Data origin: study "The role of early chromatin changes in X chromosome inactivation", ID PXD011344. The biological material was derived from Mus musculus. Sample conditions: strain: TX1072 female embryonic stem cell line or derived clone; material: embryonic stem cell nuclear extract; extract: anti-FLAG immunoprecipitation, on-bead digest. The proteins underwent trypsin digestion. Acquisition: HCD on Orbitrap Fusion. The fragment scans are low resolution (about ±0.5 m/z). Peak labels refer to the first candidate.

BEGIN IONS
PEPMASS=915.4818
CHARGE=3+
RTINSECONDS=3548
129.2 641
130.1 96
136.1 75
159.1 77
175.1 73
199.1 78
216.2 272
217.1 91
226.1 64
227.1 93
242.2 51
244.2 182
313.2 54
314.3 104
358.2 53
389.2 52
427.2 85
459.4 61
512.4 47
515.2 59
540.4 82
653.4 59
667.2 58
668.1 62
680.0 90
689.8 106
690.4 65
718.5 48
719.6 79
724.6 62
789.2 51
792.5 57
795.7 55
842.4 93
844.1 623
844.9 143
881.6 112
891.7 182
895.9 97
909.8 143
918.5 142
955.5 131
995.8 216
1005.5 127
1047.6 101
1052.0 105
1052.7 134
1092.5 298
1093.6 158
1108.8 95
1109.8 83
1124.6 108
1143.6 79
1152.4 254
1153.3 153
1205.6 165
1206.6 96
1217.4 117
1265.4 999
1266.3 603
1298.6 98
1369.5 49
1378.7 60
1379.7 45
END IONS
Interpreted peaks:
y2: 244.2
y3: 358.2
y8: 918.5
y9: 1005.5
y10: 1092.5
y11: 1205.6
y16++: 881.6
y18++: 995.8
y19++: 1052.0
y20++: 1108.8
y21++: 1152.4
y23++: 1265.4
y23+++: 844.1
b2: 216.2
b3: 313.2
b12: 1298.6
y1-H2O: 129.2
y2-H2O: 226.1
y2-NH3: 227.1
y6-NH3: 690.4
b2-NH3: 199.1
prec-H2O+++: 909.8
y10 isotope: 1093.6
y11 isotope: 1206.6
Putative IDs: {"SKPESLILDEGELKISSPNTFTNPK": "high"}
Mods: none
Molecular formula: C121H198N30O42
Monoisotopic mass: 2743.4280 Da
Mass error: -1.6 ppm
Share of listed intensity explained: 57%
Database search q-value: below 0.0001
Organism: Mus musculus
Residues the ladder does not order: S1-K2, L8-D9, E10-E12, L13-K14, P18-T22, P24-K25